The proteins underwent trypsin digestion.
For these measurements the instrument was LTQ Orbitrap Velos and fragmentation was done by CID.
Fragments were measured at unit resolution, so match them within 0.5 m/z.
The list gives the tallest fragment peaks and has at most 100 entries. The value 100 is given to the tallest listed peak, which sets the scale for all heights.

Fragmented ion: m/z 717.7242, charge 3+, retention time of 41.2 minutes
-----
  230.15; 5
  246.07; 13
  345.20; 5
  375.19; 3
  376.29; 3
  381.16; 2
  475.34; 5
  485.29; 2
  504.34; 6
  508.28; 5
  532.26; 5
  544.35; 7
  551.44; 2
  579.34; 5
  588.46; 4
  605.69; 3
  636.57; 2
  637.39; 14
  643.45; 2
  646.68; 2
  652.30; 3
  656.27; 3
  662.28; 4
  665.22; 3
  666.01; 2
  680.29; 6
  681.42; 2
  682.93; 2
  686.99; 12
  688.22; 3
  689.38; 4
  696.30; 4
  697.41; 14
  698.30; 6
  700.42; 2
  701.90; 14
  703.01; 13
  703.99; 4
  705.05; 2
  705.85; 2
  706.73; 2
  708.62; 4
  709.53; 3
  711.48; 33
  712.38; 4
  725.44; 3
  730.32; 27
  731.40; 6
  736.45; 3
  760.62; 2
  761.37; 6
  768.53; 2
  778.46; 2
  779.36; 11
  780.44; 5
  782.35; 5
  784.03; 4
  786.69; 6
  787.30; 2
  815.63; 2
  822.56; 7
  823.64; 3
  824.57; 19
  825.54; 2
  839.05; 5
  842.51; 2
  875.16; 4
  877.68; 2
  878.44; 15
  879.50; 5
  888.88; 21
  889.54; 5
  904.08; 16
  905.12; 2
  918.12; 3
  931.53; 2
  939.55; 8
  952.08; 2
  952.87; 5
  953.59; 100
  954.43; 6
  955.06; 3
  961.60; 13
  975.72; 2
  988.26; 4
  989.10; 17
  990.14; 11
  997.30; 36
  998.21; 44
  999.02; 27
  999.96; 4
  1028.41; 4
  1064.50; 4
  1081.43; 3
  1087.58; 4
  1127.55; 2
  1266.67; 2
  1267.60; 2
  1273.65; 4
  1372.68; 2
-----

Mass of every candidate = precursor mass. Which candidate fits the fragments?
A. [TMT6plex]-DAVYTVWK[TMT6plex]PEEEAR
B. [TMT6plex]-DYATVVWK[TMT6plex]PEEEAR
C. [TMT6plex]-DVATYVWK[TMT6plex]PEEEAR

Candidate B, [TMT6plex]-DYATVVWK[TMT6plex]PEEEAR. Matching b and y ions: 20 for A, 26 for B and 21 for C.

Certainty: very high
Peaks accounted for:
ion	m/z
y2	246.07
b1	345.20
y3	375.19
y4	504.34
b2	508.28
y7^2	544.35
b3	579.34
y8^2	637.39
b4-H2O	662.28
b4	680.29
b4 iso1	681.42
y9^2	686.99
b8^2	711.48
y6	730.32
y6 iso1	731.40
y10^2	736.45
b5-H2O	761.37
b5	779.36
b5 iso1	780.44
y12^2	822.56
b10^2	824.57
b6	878.44
b6 iso1	879.50
b11^2	888.88
y13^2	904.08
b12^2	953.59
b13^2	989.10
b7	1064.50
y7	1087.58
y8	1273.65
y9	1372.68